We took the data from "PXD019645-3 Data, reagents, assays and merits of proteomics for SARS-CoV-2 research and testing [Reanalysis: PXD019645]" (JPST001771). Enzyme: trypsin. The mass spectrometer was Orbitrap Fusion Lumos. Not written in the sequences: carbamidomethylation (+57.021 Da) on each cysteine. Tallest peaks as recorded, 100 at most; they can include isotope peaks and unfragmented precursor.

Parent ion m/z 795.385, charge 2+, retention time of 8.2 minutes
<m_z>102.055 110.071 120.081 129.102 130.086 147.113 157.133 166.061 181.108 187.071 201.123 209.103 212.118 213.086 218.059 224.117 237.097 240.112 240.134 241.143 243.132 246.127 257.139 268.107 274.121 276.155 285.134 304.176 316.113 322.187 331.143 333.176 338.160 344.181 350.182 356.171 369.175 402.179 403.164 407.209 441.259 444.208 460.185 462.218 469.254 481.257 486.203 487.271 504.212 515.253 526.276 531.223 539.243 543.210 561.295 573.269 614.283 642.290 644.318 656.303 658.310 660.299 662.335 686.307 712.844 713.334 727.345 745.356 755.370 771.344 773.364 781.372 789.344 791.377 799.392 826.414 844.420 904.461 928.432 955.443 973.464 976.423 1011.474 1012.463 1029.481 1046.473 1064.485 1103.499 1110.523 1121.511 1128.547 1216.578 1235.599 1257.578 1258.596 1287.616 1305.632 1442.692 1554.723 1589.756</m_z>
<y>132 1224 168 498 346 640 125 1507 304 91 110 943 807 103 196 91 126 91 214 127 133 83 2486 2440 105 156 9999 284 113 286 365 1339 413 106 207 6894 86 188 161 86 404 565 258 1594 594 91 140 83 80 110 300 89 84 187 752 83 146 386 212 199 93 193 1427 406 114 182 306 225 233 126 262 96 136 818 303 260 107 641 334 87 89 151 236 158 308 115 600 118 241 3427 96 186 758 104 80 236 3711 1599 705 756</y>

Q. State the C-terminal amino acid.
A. Lysine, symbol K.

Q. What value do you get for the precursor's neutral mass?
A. 1588.755 Da, obtained as 2 × (m/z − 1.00728).

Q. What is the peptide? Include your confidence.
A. {"FHAIGCLETVEGEK": 0.99}

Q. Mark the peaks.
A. y1 = 147.11 | y2 = 276.16 | y3 = 333.18 | y4 = 462.22 | y6 = 662.34 | y7 = 791.38 | y8 = 904.46 | y9 = 1064.49 | y10 = 1121.51 | y12 = 1305.63 | y13 = 1442.69 | b2 = 285.13 | b3 = 356.17 | b4 = 469.25 | b5 = 526.28 | b6 = 686.31 | b7 = 799.39 | b8 = 928.43 | b9 = 1029.48 | b10 = 1128.55 | y1-18 = 129.10 | y1-17 = 130.09 | y4-18 = 444.21 | y6-18 = 644.32 | y7-18 = 773.36 | y9-18 = 1046.47 | y10-18 = 1103.50 | y11-18 = 1216.58 | y12-18 = 1287.62 | y13-18(2+) = 712.84 | b3-18 = 338.16 | b7-18 = 781.37 | b9-18 = 1011.47 | a2 = 257.14 | a4 = 441.26 | a6 = 658.31 | parent = 1589.76 | int HA-28 = 181.11 | int EG = 187.07 | int TV = 201.12 | int HA = 209.10 | int GC = 218.06 | int LE = 243.13 | int CL-28 = 246.13 | int CL = 274.12 | int EGE = 316.11 | int HAI = 322.19 | int IGC = 331.14 | int LET = 344.18 | int AIGC = 402.18 | int CLE = 403.16 | int GCLE = 460.19 | int CLET = 504.21 | imm. E = 102.06 | imm. H = 110.07 | imm. F = 120.08

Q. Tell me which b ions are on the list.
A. b2, b3, b4, b5, b6, b7, b8, b9 and b10.

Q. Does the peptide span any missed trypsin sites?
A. It has none.